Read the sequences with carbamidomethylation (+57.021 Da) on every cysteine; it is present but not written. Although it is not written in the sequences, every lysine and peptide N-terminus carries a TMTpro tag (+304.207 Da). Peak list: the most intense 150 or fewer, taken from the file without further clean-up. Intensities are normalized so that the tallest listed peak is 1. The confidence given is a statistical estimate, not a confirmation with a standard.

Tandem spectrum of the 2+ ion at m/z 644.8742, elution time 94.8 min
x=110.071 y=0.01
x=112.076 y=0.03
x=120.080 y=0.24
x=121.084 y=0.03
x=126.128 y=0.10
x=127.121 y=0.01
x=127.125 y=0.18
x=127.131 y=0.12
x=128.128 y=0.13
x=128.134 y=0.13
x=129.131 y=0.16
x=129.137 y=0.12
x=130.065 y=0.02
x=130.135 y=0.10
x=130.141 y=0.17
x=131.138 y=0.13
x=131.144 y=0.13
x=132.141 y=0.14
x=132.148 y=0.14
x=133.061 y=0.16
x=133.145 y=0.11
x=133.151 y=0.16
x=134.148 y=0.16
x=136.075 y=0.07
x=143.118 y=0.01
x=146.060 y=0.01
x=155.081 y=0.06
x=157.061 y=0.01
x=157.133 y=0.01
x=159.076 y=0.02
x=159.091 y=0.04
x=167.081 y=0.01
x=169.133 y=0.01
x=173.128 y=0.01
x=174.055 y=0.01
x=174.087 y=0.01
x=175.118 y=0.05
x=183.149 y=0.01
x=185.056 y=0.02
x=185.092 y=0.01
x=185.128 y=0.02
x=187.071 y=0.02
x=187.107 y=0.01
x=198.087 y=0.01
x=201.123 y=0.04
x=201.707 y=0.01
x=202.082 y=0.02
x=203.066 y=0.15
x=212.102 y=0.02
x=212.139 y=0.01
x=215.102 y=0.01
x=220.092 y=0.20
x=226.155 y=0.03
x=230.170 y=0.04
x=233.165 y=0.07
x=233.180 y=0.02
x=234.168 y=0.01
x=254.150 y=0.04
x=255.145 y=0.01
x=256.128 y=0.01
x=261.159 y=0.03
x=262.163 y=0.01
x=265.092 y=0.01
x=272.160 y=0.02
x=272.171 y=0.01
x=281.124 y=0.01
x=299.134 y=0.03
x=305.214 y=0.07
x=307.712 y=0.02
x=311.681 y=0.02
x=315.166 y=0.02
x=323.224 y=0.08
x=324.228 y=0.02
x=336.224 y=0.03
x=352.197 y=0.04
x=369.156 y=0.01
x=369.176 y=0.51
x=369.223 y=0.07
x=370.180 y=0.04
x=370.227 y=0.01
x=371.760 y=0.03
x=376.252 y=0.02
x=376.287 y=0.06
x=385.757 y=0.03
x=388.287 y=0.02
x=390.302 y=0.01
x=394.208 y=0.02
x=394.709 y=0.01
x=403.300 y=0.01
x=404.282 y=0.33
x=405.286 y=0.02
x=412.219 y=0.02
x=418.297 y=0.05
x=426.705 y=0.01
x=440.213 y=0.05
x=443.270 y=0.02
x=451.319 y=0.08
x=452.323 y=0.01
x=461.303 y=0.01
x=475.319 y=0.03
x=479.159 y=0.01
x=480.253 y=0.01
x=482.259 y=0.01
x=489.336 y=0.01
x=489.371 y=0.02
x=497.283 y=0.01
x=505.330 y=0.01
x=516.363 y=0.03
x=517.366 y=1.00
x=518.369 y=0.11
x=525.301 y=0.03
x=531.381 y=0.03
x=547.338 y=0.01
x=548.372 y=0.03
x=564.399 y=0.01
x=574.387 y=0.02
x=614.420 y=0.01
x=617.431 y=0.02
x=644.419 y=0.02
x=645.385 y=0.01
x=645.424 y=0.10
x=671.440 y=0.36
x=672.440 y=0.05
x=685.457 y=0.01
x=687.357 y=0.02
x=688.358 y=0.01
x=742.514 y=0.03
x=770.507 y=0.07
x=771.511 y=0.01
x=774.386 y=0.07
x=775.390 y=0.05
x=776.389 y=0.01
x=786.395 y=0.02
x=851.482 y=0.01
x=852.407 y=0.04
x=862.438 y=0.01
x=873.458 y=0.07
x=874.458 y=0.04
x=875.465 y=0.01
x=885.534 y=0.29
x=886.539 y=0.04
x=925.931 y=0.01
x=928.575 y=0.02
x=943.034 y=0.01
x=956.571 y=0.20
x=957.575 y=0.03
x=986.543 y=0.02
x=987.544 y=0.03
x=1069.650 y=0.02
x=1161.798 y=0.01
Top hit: VLPGVDALSN
Probability correct: 99%
Chemical formula: C51[13C]7H98N12[15N]2O18
Mass error: -1.6 ppm
Share of listed intensity explained: 70%
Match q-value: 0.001
Source protein: Phosphoglycerate kinase 1 (PGK1, P00558)
Taxon: Homo sapiens
Precursor neutral mass: 1287.734 Da
Stretches of unproven order: S9-N10
Assigned peaks: 126.128 [reporter], 127.121 [reporter], 127.125 [reporter], 127.131 [reporter], 128.128 [reporter], 128.134 [reporter], 129.131 [reporter], 129.137 [reporter], 130.135 [reporter], 130.141 [reporter], 131.138 [reporter], 131.144 [reporter], 132.141 [reporter], 132.148 [reporter], 133.145 [reporter], 133.151 [reporter], 134.148 [reporter], 155.081 [internal PG], 157.133 [internal AL-CO], 159.076 [internal DA-CO], 173.128 [internal LS-CO], 185.128 [internal AL], 187.071 [internal DA], 187.107 [internal VD-CO], 201.123 [internal LS], 202.082 [y2-H2O], 203.066 [y2-NH3], 215.102 [internal VD], 220.092 [y2], 254.150 [internal PGV], 272.160 [internal ALS], 305.214 [cleaved tag], 315.166 [y3-H2O], 369.176 [internal PGVD], 370.180 [internal PGVD iso1], 376.287 [a1], 404.282 [b1], 405.286 [b1 iso1], 440.213 [internal PGVDA], 489.371 [a2], 517.366 [b2], 518.369 [b2 iso1], 614.420 [b3], 671.440 [b4], 672.440 [b4 iso1], 742.514 [a5], 770.507 [b5], 771.511 [b5 iso1], 885.534 [b6], 886.539 [b6 iso1], 928.575 [a7], 956.571 [b7], 957.575 [b7 iso1], 1069.650 [b8]

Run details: The sample analysed here came from Homo sapiens. The digestion used trypsin. The spectra come from Orbitrap Exploris 480, and fragmentation was by HCD.